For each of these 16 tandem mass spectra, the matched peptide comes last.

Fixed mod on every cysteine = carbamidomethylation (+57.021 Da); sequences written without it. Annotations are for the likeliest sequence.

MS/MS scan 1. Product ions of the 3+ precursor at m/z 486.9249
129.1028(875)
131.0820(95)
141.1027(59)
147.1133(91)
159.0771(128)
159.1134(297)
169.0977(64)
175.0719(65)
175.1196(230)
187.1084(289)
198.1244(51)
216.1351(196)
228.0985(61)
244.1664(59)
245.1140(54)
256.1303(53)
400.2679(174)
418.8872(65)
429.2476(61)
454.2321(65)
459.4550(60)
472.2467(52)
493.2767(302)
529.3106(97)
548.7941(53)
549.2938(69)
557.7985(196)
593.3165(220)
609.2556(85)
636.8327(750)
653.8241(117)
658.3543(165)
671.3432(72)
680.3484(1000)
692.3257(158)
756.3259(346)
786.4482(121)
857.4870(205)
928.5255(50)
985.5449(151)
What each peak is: 175.12 [y1] | 400.27 [y3] | 529.31 [y4] | 658.35 [y5] | 786.45 [y6] | 857.49 [y7] | 429.25 [y7²⁺] | 928.53 [y8] | 985.54 [y9] | 493.28 [y9²⁺] | 557.80 [y10²⁺] | 593.32 [y11²⁺] | 636.83 [y12²⁺] | 680.35 [y13²⁺] | 187.11 [b2] | 548.79 [y10-H2O²⁺] | 671.34 [y13-H2O²⁺] | 169.10 [b2-H2O] | 256.13 [b3-H2O] | 159.11 [a2] | 131.08 [int(SA-CO)] | 159.08 [int(SA)] | 175.07 [int(SS)] | 549.29 [y10-H2O²⁺+i]
Match: VSSAEGAAKEEPKR
P(correct): 99%

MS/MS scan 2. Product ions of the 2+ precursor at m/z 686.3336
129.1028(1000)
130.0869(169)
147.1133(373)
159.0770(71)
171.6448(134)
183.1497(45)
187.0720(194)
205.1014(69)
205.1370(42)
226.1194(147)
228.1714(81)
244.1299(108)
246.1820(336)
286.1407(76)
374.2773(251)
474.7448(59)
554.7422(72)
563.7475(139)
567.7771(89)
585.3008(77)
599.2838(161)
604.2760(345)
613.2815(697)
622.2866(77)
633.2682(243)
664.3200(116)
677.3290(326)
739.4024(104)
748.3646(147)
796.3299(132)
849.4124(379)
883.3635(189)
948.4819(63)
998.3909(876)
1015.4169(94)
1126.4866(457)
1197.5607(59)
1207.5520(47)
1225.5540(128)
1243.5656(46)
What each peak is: 147.11 [y1] | 246.18 [y2] | 374.28 [y3] | 739.40 [y6] | 633.27 [b5] | 796.33 [b6] | 883.36 [b7] | 998.39 [b8] | 1126.49 [b9] | 563.75 [b9²⁺] | 1225.55 [b10] | 613.28 [b10²⁺] | 129.10 [y1-H2O] | 130.09 [y1-NH3] | 228.17 [y2-H2O] | 554.74 [b9-H2O²⁺] | 1207.55 [b10-H2O] | 604.28 [b10-H2O²⁺] | 205.10 [a2] | 1197.56 [a10] | 677.33 [precursor-H2O²⁺] | 244.13 [int(DK)]
Match: TMREDYSDKVK
P(correct): 99%

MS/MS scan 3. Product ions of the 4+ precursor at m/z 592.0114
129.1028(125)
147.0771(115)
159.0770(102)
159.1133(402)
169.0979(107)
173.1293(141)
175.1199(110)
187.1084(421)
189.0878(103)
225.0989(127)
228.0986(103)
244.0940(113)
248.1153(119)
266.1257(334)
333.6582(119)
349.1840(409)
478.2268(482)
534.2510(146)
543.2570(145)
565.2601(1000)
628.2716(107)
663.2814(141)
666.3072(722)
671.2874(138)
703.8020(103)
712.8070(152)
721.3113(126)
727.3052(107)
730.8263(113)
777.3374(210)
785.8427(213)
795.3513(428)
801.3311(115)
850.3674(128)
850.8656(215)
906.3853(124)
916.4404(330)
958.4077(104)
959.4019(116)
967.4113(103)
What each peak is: 175.12 [y1] | 349.18 [y3] | 478.23 [y4] | 565.26 [y5] | 666.31 [y6] | 333.66 [y6²⁺] | 795.35 [y7] | 967.41 [y18²⁺] | 187.11 [b2] | 671.29 [b14²⁺] | 785.84 [b16²⁺] | 850.37 [b17²⁺] | 777.34 [y7-H2O] | 906.39 [y8-NH3] | 958.41 [y18-H2O²⁺] | 169.10 [b2-H2O] | 712.81 [b15-H2O²⁺] | 159.11 [a2] | 159.08 [int(SA)] | 189.09 [int(ST)] | 225.10 [int(SH)] | 850.87 [b17²⁺+i]
Match: VSSSASSSSHHEASTQETSESSR
P(correct): 90%

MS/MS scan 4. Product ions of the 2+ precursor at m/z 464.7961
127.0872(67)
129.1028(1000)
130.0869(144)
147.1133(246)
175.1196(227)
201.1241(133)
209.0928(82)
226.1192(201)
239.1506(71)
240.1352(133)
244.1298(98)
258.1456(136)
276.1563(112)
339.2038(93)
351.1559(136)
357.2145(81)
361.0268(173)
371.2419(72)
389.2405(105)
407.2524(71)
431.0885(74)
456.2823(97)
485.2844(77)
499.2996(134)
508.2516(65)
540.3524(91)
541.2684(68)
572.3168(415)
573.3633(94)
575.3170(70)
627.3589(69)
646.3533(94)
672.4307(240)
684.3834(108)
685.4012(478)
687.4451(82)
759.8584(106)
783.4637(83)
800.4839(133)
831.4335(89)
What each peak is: 147.11 [y1] | 276.16 [y2] | 389.24 [y3] | 573.36 [y5] | 672.43 [y6] | 800.48 [y7] | 540.35 [b5] | 129.10 [y1-H2O] | 130.09 [y1-NH3] | 258.15 [y2-H2O] | 783.46 [y7-NH3] | 239.15 [b2-H2O] | 240.14 [b2-NH3] | 339.20 [b3-NH3] | 456.28 [precursor-NH3²⁺]
Match: KQVAIIEK
P(correct): 99%

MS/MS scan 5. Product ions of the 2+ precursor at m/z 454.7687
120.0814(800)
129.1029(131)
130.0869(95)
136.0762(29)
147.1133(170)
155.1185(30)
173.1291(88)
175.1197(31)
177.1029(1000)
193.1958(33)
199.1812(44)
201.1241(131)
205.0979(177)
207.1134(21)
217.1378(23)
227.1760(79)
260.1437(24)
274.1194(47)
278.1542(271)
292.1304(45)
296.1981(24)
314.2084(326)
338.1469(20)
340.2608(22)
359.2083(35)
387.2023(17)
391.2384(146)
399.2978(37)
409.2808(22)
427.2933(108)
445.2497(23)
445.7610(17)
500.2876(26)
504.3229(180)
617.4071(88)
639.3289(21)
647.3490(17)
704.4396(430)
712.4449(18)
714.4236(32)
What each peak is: 147.11 [y1] | 278.15 [y2] | 391.24 [y3] | 504.32 [y4] | 617.41 [y5] | 704.44 [y6] | 205.10 [b2] | 292.13 [b3] | 129.10 [y1-H2O] | 130.09 [y1-NH3] | 260.14 [y2-H2O] | 274.12 [b3-H2O] | 387.20 [b4-H2O] | 500.29 [b5-H2O] | 177.10 [a2] | 445.76 [precursor-H2O²⁺] | 173.13 [int(SL-CO)] | 199.18 [int(LL-CO)] | 201.12 [int(SL)] | 227.18 [int(LL)] | 296.20 [int(SLL-H2O)] | 314.21 [int(SLL)] | 340.26 [int(LLI)] | 427.29 [int(SLLI)] | 120.08 [immonium F]
Match: GFSLLIMK
P(correct): 99%

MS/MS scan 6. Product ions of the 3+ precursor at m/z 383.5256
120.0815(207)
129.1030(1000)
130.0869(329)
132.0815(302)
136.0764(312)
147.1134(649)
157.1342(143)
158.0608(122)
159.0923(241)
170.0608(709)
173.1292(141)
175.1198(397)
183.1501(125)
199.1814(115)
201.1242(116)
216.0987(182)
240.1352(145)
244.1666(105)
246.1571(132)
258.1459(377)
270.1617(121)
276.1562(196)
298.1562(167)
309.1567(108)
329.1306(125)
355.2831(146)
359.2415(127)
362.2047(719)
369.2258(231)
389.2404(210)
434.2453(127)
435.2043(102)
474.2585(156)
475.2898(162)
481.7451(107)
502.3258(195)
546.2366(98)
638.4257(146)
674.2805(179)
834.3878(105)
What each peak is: 147.11 [y1] | 362.20 [y3] | 475.29 [y4] | 834.39 [y7] | 481.75 [y8²⁺] | 674.28 [b5] | 129.10 [y1-H2O] | 130.09 [y1-NH3] | 258.15 [y2-NH3] | 298.16 [b2-NH3] | 329.13 [b5-NH3²⁺] | 159.09 [immonium W]
Match: WKDEDISQK
P(correct): 99%

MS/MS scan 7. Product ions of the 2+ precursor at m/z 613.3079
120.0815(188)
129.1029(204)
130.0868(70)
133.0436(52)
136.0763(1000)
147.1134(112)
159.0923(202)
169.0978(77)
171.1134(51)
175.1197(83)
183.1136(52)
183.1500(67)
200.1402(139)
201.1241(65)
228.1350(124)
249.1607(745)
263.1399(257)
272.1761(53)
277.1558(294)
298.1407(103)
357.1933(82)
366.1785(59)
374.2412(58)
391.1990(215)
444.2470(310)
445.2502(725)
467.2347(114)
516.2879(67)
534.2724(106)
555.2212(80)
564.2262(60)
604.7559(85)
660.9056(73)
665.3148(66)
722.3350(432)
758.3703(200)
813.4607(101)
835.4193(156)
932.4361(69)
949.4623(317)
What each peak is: 147.11 [y1] | 374.24 [y3] | 534.27 [y4] | 665.31 [y5] | 722.34 [y6] | 835.42 [y7] | 949.46 [y8] | 277.16 [b2] | 391.20 [b3] | 129.10 [y1-H2O] | 130.09 [y1-NH3] | 932.44 [y8-NH3] | 249.16 [a2] | 171.11 [int(LG)] | 200.14 [int(LN-CO)] | 228.14 [int(LN)] | 133.04 [immonium C(cam)] | 136.08 [immonium Y]
Match: YLNLGMCNLK
P(correct): 95%
Other contenders: YLNLGMCNIK, probability 5%

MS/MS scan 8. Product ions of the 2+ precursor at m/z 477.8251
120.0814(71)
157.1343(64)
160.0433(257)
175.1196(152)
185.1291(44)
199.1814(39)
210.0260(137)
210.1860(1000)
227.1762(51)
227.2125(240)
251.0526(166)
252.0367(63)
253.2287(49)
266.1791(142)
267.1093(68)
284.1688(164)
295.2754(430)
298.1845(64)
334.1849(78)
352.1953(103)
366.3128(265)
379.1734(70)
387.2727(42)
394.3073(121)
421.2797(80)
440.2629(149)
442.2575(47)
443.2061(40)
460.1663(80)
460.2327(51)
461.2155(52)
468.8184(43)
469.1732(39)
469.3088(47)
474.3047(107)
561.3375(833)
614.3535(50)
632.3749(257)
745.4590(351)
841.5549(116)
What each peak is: 175.12 [y1] | 387.27 [y3] | 841.55 [y7] | 421.28 [y7²⁺] | 227.18 [b2] | 469.31 [b4] | 199.18 [a2] | 468.82 [precursor-H2O²⁺]
Match: LLNKVVLR
P(correct): 90%

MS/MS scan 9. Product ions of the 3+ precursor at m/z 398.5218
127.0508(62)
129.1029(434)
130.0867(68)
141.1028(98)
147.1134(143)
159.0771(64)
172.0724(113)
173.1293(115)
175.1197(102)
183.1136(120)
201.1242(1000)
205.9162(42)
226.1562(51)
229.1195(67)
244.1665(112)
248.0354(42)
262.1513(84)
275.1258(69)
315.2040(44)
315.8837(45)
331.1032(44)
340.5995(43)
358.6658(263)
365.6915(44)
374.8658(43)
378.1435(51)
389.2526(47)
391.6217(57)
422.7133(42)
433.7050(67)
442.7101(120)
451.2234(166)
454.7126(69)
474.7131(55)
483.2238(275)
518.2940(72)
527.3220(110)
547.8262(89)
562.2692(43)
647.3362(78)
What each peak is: 147.11 [y1] | 389.25 [y3] | 518.29 [y4] | 647.34 [y5] | 454.71 [y7²⁺] | 483.22 [y8²⁺] | 229.12 [b2] | 129.10 [y1-H2O] | 130.09 [y1-NH3] | 422.71 [y7-CH4SO²⁺] | 451.22 [y8-CH4SO²⁺] | 474.71 [y8-NH3²⁺] | 201.12 [a2] | 172.07 [int(GN)]
Match: DLGNM[Oxidation]EENKK
P(correct): 99%

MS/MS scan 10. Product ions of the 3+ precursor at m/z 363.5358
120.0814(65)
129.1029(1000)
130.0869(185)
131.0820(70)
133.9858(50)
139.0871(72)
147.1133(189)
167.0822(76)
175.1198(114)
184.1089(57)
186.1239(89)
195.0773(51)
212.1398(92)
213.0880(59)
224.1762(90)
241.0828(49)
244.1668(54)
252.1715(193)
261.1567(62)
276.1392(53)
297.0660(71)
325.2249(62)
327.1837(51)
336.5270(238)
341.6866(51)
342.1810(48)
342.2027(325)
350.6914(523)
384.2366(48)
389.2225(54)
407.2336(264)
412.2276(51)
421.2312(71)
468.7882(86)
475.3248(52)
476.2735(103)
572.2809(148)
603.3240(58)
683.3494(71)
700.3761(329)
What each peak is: 147.11 [y1] | 261.16 [y2] | 131.08 [y2²⁺] | 603.32 [y5] | 700.38 [y6] | 350.69 [y6²⁺] | 407.23 [y7²⁺] | 276.14 [b2] | 389.22 [b3] | 129.10 [y1-H2O] | 130.09 [y1-NH3] | 683.35 [y6-NH3] | 342.18 [y6-NH3²⁺] | 212.14 [b2-CH4SO] | 325.22 [b3-CH4SO] | 341.69 [b6-NH3²⁺] | 342.20 [precursor-CH4SO³⁺]
Match: M[Oxidation]KLPGRENK
P(correct): 99%

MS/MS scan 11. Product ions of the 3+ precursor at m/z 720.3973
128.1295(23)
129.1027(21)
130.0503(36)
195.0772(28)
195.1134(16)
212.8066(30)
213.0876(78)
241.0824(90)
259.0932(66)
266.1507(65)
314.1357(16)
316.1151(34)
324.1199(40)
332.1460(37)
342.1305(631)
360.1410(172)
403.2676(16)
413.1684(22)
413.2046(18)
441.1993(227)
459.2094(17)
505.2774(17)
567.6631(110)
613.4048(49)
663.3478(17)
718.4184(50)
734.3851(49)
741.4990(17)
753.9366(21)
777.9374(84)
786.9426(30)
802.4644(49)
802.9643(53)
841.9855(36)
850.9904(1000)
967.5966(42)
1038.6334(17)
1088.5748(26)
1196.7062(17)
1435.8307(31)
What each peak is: 403.27 [y4] | 613.40 [y6] | 741.50 [y7] | 967.60 [y9] | 1038.63 [y10] | 1196.71 [y12] | 1435.83 [y15] | 718.42 [y15²⁺] | 753.94 [y16²⁺] | 802.46 [y17²⁺] | 850.99 [y18²⁺] | 130.05 [b1] | 259.09 [b2] | 360.14 [b3] | 459.21 [b4] | 129.10 [y1-H2O] | 841.99 [y18-H2O²⁺] | 241.08 [b2-H2O] | 342.13 [b3-H2O] | 441.20 [b4-H2O] | 332.15 [a3] | 195.11 [int(PP)] | 266.15 [int(PPA)] | 505.28 [int(PPAPAA)] | 802.96 [y17²⁺+i]
Match: [Acetyl]-SETVPPAPAASAAPEKPLAGKK
P(correct): 99%

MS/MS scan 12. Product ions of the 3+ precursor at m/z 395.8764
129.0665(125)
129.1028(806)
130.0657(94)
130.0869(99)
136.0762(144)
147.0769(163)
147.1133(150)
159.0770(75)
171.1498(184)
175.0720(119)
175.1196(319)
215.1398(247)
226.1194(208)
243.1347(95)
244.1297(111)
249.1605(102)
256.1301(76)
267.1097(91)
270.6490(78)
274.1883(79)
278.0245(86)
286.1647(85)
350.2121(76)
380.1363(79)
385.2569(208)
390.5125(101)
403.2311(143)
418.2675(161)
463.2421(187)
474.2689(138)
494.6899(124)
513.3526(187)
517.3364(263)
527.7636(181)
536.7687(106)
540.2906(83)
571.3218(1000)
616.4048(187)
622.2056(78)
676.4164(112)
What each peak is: 175.12 [y1] | 403.23 [y3] | 474.27 [y4] | 571.32 [y5] | 286.16 [y5²⁺] | 350.21 [y6²⁺] | 536.77 [y9²⁺] | 243.13 [b2] | 463.24 [y8-H2O²⁺] | 527.76 [y9-H2O²⁺] | 215.14 [a2]
Match: LEEDKPAVER
P(correct): 99%

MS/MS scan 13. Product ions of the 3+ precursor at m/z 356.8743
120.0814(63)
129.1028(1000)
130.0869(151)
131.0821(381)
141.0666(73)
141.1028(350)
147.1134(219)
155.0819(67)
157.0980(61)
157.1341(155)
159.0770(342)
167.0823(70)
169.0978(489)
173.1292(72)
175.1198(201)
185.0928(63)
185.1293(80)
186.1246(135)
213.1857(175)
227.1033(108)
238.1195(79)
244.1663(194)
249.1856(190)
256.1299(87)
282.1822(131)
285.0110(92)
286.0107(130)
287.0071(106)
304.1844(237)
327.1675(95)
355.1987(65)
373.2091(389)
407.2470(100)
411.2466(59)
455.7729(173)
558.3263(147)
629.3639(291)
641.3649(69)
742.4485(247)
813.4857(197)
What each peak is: 147.11 [y1] | 373.21 [y3] | 129.10 [y1-H2O] | 130.09 [y1-NH3] | 355.20 [y3-H2O]
Match: KEKPNVPEK
P(correct): 90%

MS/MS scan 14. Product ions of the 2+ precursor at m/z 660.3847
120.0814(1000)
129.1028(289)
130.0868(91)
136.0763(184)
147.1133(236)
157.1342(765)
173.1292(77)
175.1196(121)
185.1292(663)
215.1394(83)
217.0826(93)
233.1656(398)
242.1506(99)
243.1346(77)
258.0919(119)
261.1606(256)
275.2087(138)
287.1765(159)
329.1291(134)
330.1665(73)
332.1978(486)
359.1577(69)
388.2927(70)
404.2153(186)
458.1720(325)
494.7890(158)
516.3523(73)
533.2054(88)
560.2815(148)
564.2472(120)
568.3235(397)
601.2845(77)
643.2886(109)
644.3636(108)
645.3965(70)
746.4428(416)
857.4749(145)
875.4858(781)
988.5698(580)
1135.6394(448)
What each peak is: 147.11 [y1] | 275.21 [y2] | 388.29 [y3] | 516.35 [y4] | 645.40 [y5] | 746.44 [y6] | 875.49 [y7] | 988.57 [y8] | 494.79 [y8²⁺] | 1135.64 [y9] | 568.32 [y9²⁺] | 185.13 [b2] | 332.20 [b3] | 129.10 [y1-H2O] | 130.09 [y1-NH3] | 857.47 [y7-H2O] | 157.13 [a2] | 215.14 [int(LE-CO)] | 233.17 [int(LF-CO)] | 242.15 [int(QL)] | 243.13 [int(LE)] | 261.16 [int(LF)] | 359.16 [int(TEQ)] | 120.08 [immonium F]
Match: ALFLETEQLKK
P(correct): 99%

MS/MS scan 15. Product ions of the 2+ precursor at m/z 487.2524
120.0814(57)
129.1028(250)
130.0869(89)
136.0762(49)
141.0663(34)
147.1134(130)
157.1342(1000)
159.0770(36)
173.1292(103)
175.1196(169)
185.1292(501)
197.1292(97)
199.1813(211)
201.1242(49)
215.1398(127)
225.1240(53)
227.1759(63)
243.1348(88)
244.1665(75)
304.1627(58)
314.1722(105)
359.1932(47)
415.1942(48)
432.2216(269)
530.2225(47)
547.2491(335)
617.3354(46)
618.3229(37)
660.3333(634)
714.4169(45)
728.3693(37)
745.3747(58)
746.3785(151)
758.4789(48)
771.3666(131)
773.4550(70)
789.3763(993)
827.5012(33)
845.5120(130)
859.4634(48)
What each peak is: 175.12 [y1] | 304.16 [y2] | 432.22 [y3] | 547.25 [y4] | 660.33 [y5] | 789.38 [y6] | 185.13 [b2] | 314.17 [b3] | 415.19 [y3-NH3] | 530.22 [y4-NH3] | 771.37 [y6-H2O] | 157.13 [a2] | 215.14 [int(LE-CO)] | 225.12 [int(LE-H2O)] | 243.13 [int(LE)]
Match: ALELDQER
P(correct): 99%

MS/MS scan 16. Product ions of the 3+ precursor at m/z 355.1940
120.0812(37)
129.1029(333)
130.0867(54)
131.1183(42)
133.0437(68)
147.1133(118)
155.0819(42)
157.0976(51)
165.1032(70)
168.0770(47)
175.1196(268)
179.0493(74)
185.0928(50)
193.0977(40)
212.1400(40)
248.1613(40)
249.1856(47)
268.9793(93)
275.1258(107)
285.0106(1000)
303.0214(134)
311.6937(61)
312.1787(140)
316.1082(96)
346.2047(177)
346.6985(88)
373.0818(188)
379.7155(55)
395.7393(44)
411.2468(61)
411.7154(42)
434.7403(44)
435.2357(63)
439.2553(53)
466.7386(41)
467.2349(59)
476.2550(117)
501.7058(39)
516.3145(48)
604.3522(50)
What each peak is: 147.11 [y1] | 248.16 [y2] | 476.26 [y4] | 604.35 [y5] | 411.72 [y7²⁺] | 129.10 [y1-H2O] | 130.09 [y1-NH3] | 379.72 [y7-CH4SO²⁺] | 466.74 [y8-H2O²⁺] | 467.23 [y8-NH3²⁺]
Match: IQAM[Oxidation]KPMTK
P(correct): 90%

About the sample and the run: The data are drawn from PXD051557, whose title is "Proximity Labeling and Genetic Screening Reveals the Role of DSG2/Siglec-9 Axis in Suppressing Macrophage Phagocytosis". Taxonomy: Homo sapiens. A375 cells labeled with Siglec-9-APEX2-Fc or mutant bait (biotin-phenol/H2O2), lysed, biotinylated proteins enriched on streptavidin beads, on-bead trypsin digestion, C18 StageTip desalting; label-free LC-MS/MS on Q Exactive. Sample details: strain: A375 melanoma cell line; material: cells; extract: streptavidin enrichment of biotinylated proteins. The proteins had been digested by trypsin. Fragment spectra were generated by HCD and measured on Q Exactive.